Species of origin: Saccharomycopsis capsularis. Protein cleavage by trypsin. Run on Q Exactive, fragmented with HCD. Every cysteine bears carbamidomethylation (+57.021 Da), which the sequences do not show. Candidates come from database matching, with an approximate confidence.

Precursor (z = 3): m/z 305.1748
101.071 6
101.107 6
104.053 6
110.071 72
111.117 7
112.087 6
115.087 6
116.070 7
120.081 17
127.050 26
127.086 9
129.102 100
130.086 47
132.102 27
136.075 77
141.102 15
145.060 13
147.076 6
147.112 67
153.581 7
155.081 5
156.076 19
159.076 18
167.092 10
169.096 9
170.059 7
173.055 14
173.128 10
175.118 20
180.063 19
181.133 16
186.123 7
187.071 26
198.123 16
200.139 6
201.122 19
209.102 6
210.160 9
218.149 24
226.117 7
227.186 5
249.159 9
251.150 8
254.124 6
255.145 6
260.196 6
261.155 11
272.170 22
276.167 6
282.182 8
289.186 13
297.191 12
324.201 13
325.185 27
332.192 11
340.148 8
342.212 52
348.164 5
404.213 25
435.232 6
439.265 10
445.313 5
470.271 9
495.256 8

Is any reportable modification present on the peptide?
No, none to report.

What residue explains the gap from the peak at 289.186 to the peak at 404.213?
Peak-to-peak difference 115.027; matches aspartate (D), residue mass 115.027.

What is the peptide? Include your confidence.
#1 KVNPADAAK	confident, 99%

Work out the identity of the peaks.
a(1)	101.107
y(1)-H2O	129.102
y(1)-NH3	130.086
y(1)	147.112
y(2)-H2O	200.139
y(2)-NH3	201.122
b(2)-H2O	210.160
y(2)	218.149
y(3)	289.186
b(3)-H2O	324.201
b(3)-NH3	325.185
b(3)	342.212
y(4)	404.213
b(4)	439.265

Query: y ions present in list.
y1, y2, y3 and y4.

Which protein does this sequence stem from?
40S ribosomal protein S26 (DASC09_053780, A0AAV5QVB5, Saccharomycopsis crataegensis), residues 108 to 116.